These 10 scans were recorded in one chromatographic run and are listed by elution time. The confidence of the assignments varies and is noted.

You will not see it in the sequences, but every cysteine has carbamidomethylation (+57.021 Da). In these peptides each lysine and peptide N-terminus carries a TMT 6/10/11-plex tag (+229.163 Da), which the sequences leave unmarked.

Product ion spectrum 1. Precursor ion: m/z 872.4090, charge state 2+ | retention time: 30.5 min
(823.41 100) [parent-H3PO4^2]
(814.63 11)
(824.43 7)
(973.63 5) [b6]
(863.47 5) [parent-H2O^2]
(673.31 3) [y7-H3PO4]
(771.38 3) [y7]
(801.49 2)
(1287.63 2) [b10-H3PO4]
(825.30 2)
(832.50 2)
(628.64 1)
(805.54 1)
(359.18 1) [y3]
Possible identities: {"RLETEDTSGS(+79.97)PSR": "65%", "RLETEDTS(+79.97)GSPSR": "15%", "RLETEDT(+79.97)SGSPSR": "5%"}
Too few site-determining ions to place the modification firmly.
Protein match: Lamin-B2 (Lmnb2, P21619)

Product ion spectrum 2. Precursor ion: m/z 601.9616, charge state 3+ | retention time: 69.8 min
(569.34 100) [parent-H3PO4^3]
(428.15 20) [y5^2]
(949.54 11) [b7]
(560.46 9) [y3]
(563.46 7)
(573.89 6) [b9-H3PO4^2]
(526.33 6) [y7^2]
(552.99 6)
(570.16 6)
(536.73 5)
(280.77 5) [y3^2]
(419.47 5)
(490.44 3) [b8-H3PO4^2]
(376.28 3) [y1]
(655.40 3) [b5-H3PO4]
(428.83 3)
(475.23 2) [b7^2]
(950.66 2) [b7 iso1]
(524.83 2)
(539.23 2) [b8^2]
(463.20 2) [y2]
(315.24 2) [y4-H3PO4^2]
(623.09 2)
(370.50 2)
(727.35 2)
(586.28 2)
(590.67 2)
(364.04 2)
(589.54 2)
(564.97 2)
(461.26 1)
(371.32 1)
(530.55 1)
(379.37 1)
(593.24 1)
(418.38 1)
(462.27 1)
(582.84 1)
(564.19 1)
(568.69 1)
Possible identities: {"STPAS(+79.97)PVQS(+79.97)PSK": "90%", "ST(+79.97)PASPVQS(+79.97)PSK": "5%"}
Too few site-determining ions to place the modification firmly.
Modified residues: phosphorylation on S5 and phosphorylation on S9
Share of listed intensity explained: 74%
Protein match: Beta-adducin (Add2, Q9QYB8)

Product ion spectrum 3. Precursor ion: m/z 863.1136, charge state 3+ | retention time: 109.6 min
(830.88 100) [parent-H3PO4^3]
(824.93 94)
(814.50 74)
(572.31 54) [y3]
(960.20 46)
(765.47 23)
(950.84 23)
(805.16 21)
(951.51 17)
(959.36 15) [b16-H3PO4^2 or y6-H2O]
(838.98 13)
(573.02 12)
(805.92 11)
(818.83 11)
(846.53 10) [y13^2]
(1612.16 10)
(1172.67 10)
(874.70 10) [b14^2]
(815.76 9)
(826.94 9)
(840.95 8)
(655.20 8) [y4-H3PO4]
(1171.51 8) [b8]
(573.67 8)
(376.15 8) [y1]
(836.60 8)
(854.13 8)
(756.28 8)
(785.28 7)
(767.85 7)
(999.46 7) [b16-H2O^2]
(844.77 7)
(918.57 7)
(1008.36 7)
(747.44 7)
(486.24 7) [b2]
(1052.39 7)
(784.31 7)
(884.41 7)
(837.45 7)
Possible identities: {"QQPALEQFPEAAAHST(+79.97)PVK": "80%", "QQPALEQFPEAAAHS(+79.97)TPVK": "20%"}
Too few site-determining ions to place the modification firmly.

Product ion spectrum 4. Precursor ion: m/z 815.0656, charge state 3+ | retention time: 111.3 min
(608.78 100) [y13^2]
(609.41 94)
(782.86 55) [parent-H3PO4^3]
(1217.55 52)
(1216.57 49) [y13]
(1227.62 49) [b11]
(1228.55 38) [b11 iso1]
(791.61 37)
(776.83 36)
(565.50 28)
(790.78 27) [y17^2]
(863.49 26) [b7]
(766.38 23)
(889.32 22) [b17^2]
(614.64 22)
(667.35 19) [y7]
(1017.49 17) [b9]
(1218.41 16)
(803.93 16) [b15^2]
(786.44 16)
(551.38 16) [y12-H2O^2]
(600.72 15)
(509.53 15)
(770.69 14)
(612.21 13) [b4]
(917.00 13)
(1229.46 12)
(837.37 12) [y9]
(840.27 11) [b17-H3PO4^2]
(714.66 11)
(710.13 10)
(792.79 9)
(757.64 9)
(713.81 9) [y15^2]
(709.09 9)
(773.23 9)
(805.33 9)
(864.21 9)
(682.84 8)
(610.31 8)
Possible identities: {"ST(+79.97)GGPPGPGPLPGPQGLSSSSGSR": "45%", "S(+79.97)TGGPPGPGPLPGPQGLSSSSGSR": "40%"}
Too few site-determining ions to place the modification firmly.
Protein match: Arf-GAP with GTPase, ANK repeat and PH domain-containing protein 2 (Agap2, Q3UHD9)

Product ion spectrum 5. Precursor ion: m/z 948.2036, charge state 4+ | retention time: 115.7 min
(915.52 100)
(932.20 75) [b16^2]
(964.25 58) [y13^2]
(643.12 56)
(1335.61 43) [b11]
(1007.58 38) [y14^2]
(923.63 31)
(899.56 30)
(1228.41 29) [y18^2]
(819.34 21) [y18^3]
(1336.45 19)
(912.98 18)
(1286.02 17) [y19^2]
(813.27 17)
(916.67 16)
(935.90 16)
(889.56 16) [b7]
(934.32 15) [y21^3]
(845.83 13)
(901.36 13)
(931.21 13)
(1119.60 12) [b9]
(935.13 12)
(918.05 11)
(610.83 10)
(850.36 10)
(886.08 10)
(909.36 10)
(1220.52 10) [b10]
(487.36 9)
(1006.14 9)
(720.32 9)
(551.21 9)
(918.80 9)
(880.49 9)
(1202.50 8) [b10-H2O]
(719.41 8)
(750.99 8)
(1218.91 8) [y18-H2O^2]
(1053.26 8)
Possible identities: {"GGSLGCQTETDPDTQSPPYMGATS(+79.97)PPKDK": "70%", "GGSLGCQTETDPDTQSPPY(+79.97)MGATSPPKDK": "15%", "GGSLGCQTETDPDTQSPPYMGAT(+79.97)SPPKDK": "5%"}
Too few site-determining ions to place the modification firmly.
Protein match: Protein piccolo (Pclo, Q9QYX7)

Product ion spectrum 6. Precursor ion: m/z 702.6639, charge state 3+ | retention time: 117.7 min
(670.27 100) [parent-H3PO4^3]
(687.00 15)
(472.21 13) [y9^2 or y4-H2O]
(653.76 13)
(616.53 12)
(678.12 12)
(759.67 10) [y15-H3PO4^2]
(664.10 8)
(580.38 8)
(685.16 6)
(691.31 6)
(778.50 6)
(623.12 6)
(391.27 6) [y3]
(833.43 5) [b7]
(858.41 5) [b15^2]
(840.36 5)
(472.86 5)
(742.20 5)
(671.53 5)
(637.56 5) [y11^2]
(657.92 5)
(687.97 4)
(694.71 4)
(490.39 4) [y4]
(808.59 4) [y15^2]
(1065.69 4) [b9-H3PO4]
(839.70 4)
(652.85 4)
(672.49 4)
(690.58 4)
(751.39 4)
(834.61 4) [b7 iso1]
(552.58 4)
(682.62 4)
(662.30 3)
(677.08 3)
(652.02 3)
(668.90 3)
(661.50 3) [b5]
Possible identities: {"SSSGLATYS(+79.97)PPMGAVSER": "80%", "SSSGLATY(+79.97)SPPMGAVSER": "5%", "none of these": "15%"}
Too few site-determining ions to place the modification firmly.
Protein match: Neurofibromin (Nf1, Q04690)

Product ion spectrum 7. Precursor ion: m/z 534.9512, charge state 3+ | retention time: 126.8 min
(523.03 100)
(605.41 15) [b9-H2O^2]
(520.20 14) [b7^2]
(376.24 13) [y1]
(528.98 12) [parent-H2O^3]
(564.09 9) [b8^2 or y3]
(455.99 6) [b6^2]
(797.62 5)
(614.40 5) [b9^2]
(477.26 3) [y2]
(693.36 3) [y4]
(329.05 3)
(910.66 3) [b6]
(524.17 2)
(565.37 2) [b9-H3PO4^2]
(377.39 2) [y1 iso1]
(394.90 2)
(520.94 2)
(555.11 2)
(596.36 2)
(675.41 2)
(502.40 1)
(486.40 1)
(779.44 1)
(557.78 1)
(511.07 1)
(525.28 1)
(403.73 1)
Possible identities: {"S(+79.97)AESLLESTK": "55%", "SAES(+79.97)LLESTK": "40%"}
Too few site-determining ions to place the modification firmly.
Protein match: Sorbin and SH3 domain-containing protein 1 (Sorbs1, Q62417)

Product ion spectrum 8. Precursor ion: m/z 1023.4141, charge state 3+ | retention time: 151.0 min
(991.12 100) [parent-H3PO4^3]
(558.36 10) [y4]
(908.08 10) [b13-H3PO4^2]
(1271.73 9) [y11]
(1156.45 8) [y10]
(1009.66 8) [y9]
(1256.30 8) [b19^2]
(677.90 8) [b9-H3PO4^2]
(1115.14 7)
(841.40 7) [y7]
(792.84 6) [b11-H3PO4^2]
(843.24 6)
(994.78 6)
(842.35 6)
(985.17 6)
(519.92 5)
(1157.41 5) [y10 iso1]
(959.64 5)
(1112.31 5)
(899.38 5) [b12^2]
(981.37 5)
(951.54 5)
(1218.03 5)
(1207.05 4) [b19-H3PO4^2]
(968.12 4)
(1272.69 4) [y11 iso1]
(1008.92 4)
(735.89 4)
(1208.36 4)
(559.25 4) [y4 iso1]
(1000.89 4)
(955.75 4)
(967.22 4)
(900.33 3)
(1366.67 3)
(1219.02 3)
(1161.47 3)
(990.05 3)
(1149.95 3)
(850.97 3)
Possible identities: {"SYS(+79.97)RFEEEDDDDDFPAPADGYYR": "55%", "S(+79.97)YSRFEEEDDDDDFPAPADGYYR": "35%"}
Too few site-determining ions to place the modification firmly.
Protein match: Synaptic vesicle glycoprotein 2A (Sv2a, Q9JIS5)

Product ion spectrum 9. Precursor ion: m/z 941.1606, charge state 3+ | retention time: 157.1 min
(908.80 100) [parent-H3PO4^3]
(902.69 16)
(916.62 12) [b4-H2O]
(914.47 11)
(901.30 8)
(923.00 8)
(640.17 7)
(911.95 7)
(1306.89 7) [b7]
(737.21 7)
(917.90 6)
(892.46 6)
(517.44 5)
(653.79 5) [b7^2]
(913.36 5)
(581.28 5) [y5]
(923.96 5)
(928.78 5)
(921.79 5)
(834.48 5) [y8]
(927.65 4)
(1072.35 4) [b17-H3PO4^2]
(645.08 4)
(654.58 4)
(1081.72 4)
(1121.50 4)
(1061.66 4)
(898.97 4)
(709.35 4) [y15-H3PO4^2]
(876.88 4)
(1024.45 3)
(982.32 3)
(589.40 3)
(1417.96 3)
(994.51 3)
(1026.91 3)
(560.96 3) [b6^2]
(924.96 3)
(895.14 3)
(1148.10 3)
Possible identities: {"SKPYVSWPSSGGS(+79.97)EPGVPVPLR": "40%", "SKPYVSWPSS(+79.97)GGSEPGVPVPLR": "25%", "SKPYVSWPS(+79.97)SGGSEPGVPVPLR": "20%"}
Too few site-determining ions to place the modification firmly.
Protein match: Serine/threonine-protein kinase MRCK beta (Cdc42bpb, Q7TT50)

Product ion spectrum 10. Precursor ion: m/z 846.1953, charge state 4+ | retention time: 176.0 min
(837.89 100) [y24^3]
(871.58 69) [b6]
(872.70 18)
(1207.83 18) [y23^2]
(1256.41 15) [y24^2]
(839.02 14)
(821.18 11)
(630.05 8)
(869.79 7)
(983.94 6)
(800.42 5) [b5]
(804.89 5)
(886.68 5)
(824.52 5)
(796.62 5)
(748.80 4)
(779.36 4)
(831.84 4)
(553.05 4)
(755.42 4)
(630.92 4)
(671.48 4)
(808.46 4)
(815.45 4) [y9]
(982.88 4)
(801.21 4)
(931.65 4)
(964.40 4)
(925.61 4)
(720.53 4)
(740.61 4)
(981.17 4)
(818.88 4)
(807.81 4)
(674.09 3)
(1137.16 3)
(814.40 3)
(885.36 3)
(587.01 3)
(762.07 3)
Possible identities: {"LSLWAAPPGPPLSGGLS(+79.97)PDSKPGGAPSSSR": "40%", "LSLWAAPPGPPLSGGLSPDS(+79.97)KPGGAPSSSR": "10%", "none of these": "50%"}
Too few site-determining ions to place the modification firmly.

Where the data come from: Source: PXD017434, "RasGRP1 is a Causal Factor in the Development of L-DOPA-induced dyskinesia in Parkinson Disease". Organism of origin: Mus musculus. Striatum lysed in RIPA, acetone precipitated, reduced/alkylated, trypsin digested, TMT labelled and pooled; phosphopeptides enriched with Fe-NTA; nanoLC on PepMap C18 (240 min gradient), Orbitrap Fusion SPS-MS3. Sample conditions: material: striatum; treatment: L-DOPA; extract: phosphopeptide enrichment (Fe-NTA). Digestion was done with trypsin. Instrument: Orbitrap Fusion (fragmentation by CID). MS2 resolution: low (0.5 m/z tolerance).